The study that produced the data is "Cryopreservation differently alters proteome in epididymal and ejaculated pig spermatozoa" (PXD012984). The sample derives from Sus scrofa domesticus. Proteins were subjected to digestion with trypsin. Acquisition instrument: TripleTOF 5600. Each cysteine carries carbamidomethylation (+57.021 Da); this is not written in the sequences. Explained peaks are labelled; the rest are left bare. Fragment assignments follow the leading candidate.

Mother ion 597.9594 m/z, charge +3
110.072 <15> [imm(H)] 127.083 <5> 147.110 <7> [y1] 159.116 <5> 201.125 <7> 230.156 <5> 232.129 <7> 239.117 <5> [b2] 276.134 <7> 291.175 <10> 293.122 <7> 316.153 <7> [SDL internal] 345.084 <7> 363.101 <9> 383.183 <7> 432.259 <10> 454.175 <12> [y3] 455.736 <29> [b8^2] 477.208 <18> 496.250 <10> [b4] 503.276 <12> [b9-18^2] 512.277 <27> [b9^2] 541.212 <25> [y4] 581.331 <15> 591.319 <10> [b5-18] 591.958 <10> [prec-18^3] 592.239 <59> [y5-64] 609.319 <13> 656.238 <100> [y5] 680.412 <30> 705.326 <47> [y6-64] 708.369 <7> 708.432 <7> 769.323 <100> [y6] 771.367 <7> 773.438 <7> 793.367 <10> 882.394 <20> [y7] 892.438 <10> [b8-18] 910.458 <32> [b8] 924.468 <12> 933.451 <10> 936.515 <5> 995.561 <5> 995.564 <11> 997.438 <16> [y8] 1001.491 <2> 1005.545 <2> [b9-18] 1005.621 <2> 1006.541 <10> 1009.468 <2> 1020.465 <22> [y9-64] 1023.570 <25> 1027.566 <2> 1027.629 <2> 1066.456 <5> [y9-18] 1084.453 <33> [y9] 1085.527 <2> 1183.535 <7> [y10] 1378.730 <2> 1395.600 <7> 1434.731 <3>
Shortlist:
1. HTKEIVSDLIDSCM(ox)K, 99%
Formula: C74H126N20O27S2; Calculated monoisotopic mass: 1790.8543 Da; Precursor error: +1.2 ppm; Cleavages seen: 11 of 14; Neutral mass: 1790.856 Da; Residues whose order the peaks leave open: H1-T2, K3-E4, C13-M14